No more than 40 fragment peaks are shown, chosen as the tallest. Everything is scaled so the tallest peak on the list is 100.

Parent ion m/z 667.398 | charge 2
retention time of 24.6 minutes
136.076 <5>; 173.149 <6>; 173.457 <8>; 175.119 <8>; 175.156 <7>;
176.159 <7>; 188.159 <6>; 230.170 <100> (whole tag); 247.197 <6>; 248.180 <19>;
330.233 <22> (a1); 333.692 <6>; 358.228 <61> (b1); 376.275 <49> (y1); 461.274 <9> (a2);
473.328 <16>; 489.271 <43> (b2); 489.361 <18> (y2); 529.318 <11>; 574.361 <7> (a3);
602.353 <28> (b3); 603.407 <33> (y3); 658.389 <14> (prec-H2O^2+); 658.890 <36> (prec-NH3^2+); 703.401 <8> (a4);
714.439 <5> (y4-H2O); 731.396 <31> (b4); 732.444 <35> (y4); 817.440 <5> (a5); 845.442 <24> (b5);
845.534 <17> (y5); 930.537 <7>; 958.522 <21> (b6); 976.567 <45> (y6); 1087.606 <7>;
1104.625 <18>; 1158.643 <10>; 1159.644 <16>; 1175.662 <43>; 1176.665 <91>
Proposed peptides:
- [+229.1629]-QMLENLK[+229.1629] [very strong]
Formula: C53[13C]8H106N12[15N]2O16S; Theoretical neutral mass: 1332.7841 Da; Explained intensity: 67%; Cleavages seen: 6 of 6; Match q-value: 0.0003; Measured neutral mass: 1332.781 Da

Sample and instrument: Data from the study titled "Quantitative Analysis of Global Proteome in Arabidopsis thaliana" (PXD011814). The sample originates from Arabidopsis thaliana. Liquid nitrogen grinding, urea lysis, TCA precipitation, trypsin digestion, TMT 6-plex labelling, high pH RP-HPLC into 18 fractions, nanoLC-MS/MS on Q Exactive with EASY-nLC 1000. The sample: material: seedling. Digest: trypsin. Acquisition: HCD on Q Exactive.